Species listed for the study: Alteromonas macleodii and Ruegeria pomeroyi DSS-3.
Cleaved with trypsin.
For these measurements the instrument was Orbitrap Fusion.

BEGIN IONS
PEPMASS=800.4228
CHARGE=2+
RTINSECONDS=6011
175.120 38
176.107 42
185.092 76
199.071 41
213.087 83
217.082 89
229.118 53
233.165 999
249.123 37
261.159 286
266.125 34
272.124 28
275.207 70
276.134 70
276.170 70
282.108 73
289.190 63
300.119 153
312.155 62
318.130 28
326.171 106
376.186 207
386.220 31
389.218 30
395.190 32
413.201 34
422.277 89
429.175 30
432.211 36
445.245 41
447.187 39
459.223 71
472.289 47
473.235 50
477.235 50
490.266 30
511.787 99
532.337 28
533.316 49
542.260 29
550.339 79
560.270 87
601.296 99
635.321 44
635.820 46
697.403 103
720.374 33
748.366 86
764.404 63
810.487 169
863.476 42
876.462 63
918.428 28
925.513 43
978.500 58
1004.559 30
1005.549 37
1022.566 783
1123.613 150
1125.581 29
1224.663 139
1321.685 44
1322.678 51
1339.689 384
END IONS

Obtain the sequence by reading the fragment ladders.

With m/z 800.4228 and charge 2+, the precursor has a neutral mass of 1598.831 Da.

Start at 19.018 (water plus a proton) and follow the y series from the C-terminus:
y2 275.207: +256.189 = possibly K + K
y3 422.277: +147.070 = F
y4 550.339: +128.062 = Q
y5 697.403: +147.064 = F
y6 810.487: +113.084 = L/I
y7 925.513: +115.026 = D
y8 1022.566: +97.053 = P
y9 1123.613: +101.047 = T
y10 1224.663: +101.050 = T
y11 1339.689: +115.026 = D
From the final y ion to the whole peptide (MH+): 260.15 = a mass that would fit F + L/I

b ladder from the N-terminus, baseline proton = 1.007:
b2 261.159: +260.152 = a mass that would fit F + L/I
b3 376.186: +115.027 = D
b4 477.235: +101.049 = T

Partial sequence: <260.152>DTTPDLFQF<256.189>. Leu and Ile weigh the same, so both are written L.

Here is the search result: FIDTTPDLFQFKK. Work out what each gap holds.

FI weighs 260.152, for the gap of 260.152.
KK weighs 256.190, for the gap of 256.189.
Whole peptide: calculated 1598.834 Da, measured 1598.831.

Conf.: very strong
Interpreted peaks:
internal PD-28: 185.092
internal DT-18: 199.071
internal PD: 213.087
internal DT: 217.082
internal ID: 229.118
a2: 233.165
b2: 261.159
y2: 275.207
internal FQ: 276.134
internal FK: 276.170
internal DTT-18: 300.119
internal DTT: 318.130
internal PDL: 326.171
b3: 376.186
internal LFQ: 389.218
y3: 422.277
b4-18: 459.223
internal PDLF: 473.235
b4: 477.235
y8^2: 511.787
y4: 550.339
b5-18: 560.270
internal PDLFQ: 601.296
y5: 697.403
internal PDLFQF: 748.366
y6: 810.487
y7: 925.513
y8-18: 1004.559
y8: 1022.566
y9: 1123.613
y10: 1224.663
y11-18: 1321.685
y11-18+i: 1322.678
y11: 1339.689